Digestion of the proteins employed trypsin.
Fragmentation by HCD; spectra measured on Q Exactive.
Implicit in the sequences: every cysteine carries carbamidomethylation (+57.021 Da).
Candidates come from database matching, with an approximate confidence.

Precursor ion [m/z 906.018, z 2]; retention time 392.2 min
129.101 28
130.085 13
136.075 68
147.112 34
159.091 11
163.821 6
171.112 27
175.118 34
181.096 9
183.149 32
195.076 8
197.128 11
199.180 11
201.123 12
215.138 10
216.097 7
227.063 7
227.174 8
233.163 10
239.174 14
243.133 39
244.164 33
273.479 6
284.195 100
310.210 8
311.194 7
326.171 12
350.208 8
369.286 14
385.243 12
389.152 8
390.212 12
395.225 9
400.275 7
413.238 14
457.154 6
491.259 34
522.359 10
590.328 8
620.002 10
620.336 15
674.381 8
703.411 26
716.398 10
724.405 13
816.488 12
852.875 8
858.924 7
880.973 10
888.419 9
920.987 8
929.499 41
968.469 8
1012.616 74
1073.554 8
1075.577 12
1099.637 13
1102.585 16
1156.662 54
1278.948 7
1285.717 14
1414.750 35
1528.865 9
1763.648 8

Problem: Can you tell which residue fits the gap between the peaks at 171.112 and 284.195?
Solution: Delta = 113.083; match: leucine or isoleucine (L/I) (residue mass 113.084).

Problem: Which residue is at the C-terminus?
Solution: The residue is lysine (K).

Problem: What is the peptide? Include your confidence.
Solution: {"LGILEEGSPVILVTGWK": "99%"}

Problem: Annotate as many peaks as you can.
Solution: b3 (284.195); y9 (1012.616); y11 (1156.662); int LE (243.133); y13 (1414.750); y1 (147.112); y4 (491.259); y1-H2O (129.101); b2 (171.112); y6 (703.411); int GILE (413.238); y12 (1285.717); y10 (1099.637); y1-NH3 (130.085); int VT (201.123); y3 (390.212); y7 (816.488); int IL-CO (199.180); imm. W (159.091); int PV (197.128); int LE-CO (215.138); int PVILV (522.359); y5 (590.328); int IL (227.174); int PVI (310.210)

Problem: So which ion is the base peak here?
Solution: The peak at m/z 284.195 belongs to b3, i.e. the first 3 residues (LGI), charge 1+.